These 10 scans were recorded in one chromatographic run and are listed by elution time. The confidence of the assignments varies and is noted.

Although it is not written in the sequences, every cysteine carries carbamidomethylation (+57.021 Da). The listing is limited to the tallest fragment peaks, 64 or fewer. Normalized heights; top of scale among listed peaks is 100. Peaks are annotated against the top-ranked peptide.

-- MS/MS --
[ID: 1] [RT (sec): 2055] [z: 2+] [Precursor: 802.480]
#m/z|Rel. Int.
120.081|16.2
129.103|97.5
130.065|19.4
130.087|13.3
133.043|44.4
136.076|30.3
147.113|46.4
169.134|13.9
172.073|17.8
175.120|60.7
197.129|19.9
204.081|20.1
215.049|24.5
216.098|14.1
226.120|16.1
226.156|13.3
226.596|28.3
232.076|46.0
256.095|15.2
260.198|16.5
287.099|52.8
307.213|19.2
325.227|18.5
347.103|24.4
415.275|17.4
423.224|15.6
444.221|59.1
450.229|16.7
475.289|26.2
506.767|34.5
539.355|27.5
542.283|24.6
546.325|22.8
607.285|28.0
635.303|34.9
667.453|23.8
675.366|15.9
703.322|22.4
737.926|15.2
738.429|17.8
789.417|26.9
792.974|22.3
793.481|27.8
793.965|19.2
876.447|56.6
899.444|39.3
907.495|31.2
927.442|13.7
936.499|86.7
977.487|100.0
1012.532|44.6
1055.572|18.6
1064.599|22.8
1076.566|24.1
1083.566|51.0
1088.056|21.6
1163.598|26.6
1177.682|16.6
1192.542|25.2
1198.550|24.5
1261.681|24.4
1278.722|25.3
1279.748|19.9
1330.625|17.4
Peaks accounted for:
y8 936.50
y1 175.12
Y immonium 136.08
prec-H2O 2+ M+1 793.48
b5 539.36
y11 1278.72
b6 667.45
y9 1064.60
prec-H2O 2+ 792.97
b3-H2O 307.21
b3 325.23
y13 2+ M+1 738.43
y10 1177.68
y13 2+ 737.93
b2 226.16
Top hit: KPVTLKPGIMSYLR via the M+1 peak 99%
Calculated mass: 1601.9327 Da
Matched intensity: 23%
Bonds covered: 7 of 13

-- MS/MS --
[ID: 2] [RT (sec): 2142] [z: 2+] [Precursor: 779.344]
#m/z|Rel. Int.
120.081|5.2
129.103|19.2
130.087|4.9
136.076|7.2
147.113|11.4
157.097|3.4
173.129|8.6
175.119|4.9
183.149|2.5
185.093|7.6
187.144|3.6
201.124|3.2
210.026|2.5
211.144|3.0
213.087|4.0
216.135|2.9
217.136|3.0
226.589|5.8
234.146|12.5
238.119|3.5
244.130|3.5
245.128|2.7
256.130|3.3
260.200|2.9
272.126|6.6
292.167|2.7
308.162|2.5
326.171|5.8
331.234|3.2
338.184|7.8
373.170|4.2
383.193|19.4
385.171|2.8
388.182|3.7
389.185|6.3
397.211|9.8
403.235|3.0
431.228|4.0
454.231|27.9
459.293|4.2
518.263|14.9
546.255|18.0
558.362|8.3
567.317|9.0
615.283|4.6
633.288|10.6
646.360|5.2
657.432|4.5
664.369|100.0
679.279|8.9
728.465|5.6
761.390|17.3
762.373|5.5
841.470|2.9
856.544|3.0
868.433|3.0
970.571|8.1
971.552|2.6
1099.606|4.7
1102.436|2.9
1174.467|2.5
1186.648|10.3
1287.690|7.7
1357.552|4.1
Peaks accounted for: no assignments
Top hit: no peptide assigned

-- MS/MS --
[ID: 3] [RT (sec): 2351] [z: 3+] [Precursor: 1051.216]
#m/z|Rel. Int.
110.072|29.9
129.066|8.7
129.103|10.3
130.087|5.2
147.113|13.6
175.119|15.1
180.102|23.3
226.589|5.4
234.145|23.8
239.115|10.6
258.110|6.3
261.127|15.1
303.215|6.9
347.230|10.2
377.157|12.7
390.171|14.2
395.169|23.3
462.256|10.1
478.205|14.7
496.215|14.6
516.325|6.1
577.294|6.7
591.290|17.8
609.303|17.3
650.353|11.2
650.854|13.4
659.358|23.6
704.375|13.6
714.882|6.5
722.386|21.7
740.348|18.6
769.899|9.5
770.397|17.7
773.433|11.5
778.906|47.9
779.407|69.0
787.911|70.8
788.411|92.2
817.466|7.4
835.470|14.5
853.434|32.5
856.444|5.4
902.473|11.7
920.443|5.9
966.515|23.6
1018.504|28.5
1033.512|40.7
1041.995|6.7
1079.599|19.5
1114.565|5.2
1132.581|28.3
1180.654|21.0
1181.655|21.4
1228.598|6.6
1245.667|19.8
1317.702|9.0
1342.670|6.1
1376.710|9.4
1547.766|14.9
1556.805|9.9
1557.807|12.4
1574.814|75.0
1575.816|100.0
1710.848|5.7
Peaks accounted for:
b13 2+ M+1 779.41
b13 2+ 778.91
H immonium 110.07
b3 395.17
b6 722.39
b5-H2O 591.29
b13-NH3 2+ 770.40
b5 609.30
y1 175.12
b4-H2O 478.21
b4 496.22
b7 835.47
b6-H2O 704.38
b3-H2O 377.16
b13 M+1 1557.81
b13 1556.81
b13-H2O 2+ 769.90
b7-H2O 817.47
b10 1228.60
b2 258.11
Top hit: EQHTLIIYDDLSKQAQAYRQM(ox)SLLLR via the M+2 peak 25%; or EQHTLIIYDDLSKQAQAYRQ(deam)M(ox)SLLLR via the M+1 peak 20%; or EQHTLIIYDDLSKQAQ(deam)AYRQM(ox)SLLLR via the M+1 peak 20%; or EQHTLIIYDDLSKQ(deam)AQAYRQM(ox)SLLLR via the M+1 peak 20%
Protein's organism: Arabidopsis thaliana

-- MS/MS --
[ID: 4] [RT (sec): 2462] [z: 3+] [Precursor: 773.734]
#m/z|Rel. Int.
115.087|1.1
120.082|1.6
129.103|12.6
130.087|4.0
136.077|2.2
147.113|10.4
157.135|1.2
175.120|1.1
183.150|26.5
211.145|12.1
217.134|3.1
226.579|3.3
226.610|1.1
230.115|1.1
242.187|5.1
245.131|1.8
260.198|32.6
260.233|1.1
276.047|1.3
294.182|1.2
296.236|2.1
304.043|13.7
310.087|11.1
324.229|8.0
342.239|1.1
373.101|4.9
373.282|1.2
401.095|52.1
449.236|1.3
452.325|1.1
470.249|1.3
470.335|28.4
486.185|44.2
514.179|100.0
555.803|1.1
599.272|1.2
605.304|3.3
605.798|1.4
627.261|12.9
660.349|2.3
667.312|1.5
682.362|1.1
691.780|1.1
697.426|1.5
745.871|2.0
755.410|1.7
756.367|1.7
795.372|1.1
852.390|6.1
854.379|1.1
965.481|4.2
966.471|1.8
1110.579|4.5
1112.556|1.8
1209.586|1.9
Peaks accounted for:
y1-H2O 129.10
y1 147.11
y8 852.39
b2 242.19
b13 1110.58
y9 965.48
y1-NH3 130.09
y11 2+ 605.30
y11 1209.59
y10 1112.56
F immonium 120.08
y6 667.31
b7 697.43
y4 449.24
y7 795.37
b13 2+ 555.80
Top hit: KIGQ(deam)VAVGGAGGNPFLGQSMSSQK 80%

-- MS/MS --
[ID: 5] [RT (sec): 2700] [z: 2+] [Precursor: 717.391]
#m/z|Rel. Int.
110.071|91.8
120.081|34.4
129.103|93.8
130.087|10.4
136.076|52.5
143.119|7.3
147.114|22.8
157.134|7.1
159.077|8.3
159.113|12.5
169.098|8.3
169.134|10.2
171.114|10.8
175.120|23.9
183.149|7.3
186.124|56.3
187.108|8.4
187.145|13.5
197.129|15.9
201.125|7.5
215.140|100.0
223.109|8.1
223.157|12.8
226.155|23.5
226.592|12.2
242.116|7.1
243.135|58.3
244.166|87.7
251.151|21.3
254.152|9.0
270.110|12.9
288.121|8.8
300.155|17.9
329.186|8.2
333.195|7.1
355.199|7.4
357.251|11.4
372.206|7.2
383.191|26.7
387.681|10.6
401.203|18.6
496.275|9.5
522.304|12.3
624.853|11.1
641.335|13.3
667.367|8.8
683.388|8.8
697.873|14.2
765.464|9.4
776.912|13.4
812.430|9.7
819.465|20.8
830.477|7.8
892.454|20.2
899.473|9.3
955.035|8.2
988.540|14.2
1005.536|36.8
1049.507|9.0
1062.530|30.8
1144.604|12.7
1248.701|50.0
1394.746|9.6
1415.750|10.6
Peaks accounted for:
y1-H2O 129.10
b4-H2O 383.19
y1 147.11
b4 401.20
b3-H2O 270.11
y1-NH3 130.09
b5-H2O 496.28
b3 288.12
b2 159.08
y2 333.20
Top hit: TGELIDTIEKWK via the M+1 peak 40%; or SVSTAASSLVQ(deam)NLR 15%

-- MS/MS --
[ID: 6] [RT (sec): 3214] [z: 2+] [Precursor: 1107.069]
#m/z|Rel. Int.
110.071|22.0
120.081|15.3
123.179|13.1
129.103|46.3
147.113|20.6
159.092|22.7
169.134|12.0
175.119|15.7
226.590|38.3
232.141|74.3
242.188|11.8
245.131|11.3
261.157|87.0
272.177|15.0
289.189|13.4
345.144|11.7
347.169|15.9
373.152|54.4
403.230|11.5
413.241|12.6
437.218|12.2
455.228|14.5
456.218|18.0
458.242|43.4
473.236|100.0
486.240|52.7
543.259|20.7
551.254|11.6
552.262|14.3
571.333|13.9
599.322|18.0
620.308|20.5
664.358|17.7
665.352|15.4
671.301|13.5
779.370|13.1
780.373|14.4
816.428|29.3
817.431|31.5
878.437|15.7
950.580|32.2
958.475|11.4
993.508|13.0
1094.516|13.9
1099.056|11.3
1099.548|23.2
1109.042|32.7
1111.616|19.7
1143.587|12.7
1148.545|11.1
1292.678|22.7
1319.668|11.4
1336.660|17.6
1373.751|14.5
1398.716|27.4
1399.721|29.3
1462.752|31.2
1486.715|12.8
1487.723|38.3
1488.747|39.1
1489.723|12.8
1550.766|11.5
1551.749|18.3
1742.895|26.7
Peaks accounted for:
y4 473.24
y2 261.16
b3 373.15
b4 486.24
y1-H2O 129.10
a4 458.24
y7 816.43
W immonium 159.09
y1 147.11
y5 620.31
b5 599.32
F immonium 120.08
y4-H2O 455.23
y14 1486.72
internal-ADII 413.24
Top hit: WADIIKPGSVNTDPVFPN(deam)NK 85%
Calculated mass: 2212.1164 Da
Matched intensity: 36%
Bonds covered: 9 of 19

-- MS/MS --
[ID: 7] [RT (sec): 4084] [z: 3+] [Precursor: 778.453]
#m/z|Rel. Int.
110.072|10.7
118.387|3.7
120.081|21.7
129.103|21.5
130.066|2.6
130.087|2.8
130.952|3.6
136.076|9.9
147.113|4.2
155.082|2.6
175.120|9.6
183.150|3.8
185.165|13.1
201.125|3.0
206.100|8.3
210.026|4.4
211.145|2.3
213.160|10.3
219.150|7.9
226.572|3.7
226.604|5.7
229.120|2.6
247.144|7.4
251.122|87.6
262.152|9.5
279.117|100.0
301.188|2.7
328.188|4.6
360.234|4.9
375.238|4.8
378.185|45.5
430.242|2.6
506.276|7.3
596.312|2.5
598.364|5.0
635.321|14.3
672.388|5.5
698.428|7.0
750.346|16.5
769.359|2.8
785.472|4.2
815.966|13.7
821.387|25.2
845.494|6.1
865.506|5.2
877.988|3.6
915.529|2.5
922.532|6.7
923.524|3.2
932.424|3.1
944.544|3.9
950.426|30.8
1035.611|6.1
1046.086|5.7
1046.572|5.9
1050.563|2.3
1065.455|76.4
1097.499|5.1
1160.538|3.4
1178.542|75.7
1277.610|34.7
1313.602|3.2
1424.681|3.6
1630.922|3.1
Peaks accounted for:
F immonium 120.08
y15 2+ 815.97
H immonium 110.07
y1 175.12
y9 922.53
y10 1035.61
y19 2+ 1046.09
y7 672.39
y16 2+ 865.51
y7-NH3 2+ 328.19
y8 785.47
y15 1630.92
Top hit: KLFDVVPFTHILHLAAQAGVR via the M+1 peak 85%
Calculated mass: 2331.3216 Da
Matched intensity: 12%
Bonds covered: 8 of 20
Protein's organism: Arabidopsis thaliana

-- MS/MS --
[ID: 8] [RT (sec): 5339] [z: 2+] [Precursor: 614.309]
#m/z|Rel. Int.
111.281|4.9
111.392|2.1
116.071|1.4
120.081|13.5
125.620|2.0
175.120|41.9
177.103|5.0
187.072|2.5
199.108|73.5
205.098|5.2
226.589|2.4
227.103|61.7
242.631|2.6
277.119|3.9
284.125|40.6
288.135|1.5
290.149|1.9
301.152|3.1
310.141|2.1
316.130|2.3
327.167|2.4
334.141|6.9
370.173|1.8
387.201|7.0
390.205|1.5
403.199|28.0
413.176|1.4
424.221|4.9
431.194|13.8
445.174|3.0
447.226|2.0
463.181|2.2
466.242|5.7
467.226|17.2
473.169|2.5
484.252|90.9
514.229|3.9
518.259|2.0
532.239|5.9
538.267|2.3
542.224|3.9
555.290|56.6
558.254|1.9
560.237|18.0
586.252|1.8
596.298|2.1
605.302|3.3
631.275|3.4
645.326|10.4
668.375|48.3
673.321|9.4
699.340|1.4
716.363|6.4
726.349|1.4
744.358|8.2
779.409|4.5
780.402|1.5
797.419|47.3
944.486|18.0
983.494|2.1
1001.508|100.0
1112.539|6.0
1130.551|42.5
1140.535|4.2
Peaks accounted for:
y9 1001.51
y4 484.25
a2 199.11
b2 227.10
y5 555.29
y6 668.38
y7 797.42
y10 1130.55
y1 175.12
b3 284.13
a4 403.20
y8 944.49
b5 560.24
y4-NH3 467.23
b4 431.19
F immonium 120.08
a6 645.33
b6 673.32
b7 744.36
y3 387.20
internal-EGF 334.14
a7 716.36
y10-H2O 1112.54
a5 532.24
y4-H2O 466.24
internal-GF 205.10
internal-GF-CO 177.10
y7-H2O 779.41
b5-H2O 542.22
internal-FE 277.12
prec-H2O 2+ 605.30
internal-EG 187.07
y5-NH3 538.27
internal-EGF-H2O 316.13
internal-EGFE 463.18
internal-PPD 310.14
y9-H2O 983.49
internal-GFEL 447.23
y2 290.15
y3-NH3 370.17
y7-H2O 2+ 390.21
b7-H2O 726.35
Top hit: PEGFELAPPDR 99%
Calculated mass: 1226.5932 Da
Matched intensity: 94%
Bonds covered: 10 of 10
Specificity: one end was not made by the enzyme

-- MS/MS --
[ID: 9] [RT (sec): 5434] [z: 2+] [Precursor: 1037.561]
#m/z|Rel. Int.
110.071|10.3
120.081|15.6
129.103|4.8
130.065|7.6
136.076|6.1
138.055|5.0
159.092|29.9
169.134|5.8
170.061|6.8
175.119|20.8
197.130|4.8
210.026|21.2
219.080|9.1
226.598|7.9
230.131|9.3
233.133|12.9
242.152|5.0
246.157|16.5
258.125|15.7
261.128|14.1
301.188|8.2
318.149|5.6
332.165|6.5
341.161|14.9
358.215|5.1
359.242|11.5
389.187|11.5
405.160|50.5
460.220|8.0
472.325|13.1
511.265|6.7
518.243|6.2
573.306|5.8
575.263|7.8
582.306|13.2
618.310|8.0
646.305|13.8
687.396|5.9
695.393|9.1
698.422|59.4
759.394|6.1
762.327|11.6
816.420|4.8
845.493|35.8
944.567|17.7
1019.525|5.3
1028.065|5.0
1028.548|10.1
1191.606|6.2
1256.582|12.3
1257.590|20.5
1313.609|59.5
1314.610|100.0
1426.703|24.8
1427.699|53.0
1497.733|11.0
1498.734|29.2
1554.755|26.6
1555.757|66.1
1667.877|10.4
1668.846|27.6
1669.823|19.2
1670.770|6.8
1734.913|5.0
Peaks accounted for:
y1 175.12
F immonium 120.08
y5 646.31
prec-NH3 2+ 1028.55
y10 1191.61
y15 1734.91
prec-H2O 2+ 1028.07
y7 816.42
Top hit: KPISLETLFEVVADDLQR via the M+1 peak 45%; or KTYQINPANSREALLEAR 15%

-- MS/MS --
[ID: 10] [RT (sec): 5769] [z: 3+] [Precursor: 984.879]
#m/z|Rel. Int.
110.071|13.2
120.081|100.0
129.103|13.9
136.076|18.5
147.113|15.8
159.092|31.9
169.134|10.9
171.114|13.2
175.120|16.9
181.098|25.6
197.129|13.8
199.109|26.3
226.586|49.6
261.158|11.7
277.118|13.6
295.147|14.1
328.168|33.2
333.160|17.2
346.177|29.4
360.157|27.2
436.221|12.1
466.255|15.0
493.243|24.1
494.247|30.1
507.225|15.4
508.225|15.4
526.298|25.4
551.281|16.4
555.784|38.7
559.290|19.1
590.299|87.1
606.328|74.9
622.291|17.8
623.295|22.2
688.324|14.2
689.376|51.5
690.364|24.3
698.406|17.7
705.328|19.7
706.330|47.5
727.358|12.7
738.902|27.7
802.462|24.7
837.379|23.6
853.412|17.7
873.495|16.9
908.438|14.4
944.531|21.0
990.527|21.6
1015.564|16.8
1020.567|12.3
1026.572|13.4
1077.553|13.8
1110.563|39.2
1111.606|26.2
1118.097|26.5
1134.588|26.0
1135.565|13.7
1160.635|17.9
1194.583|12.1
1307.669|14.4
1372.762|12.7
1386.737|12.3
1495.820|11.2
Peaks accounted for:
F immonium 120.08
y5 590.30
y6 689.38
W immonium 159.09
b15-H2O 2+ 738.90
y5-CH4SO 526.30
y7 802.46
y4 493.24
y9 944.53
Y immonium 136.08
y8 873.50
y10 1015.56
y1 147.11
y1-H2O 129.10
H immonium 110.07
b2 261.16
Top hit: LFPGPHLYAGAGITVLWAAAAALVPAM(ox)QK via the M+2 peak 90%
Calculated mass: 2949.5939 Da
Matched intensity: 33%
Bonds covered: 9 of 28
Protein's organism: Arabidopsis thaliana

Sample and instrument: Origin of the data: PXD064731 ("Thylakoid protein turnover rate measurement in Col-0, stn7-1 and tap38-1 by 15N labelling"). Derived from Arabidopsis thaliana. Protease used: trypsin. Spectra from Orbitrap Exploris 240, fragmentation method HCD.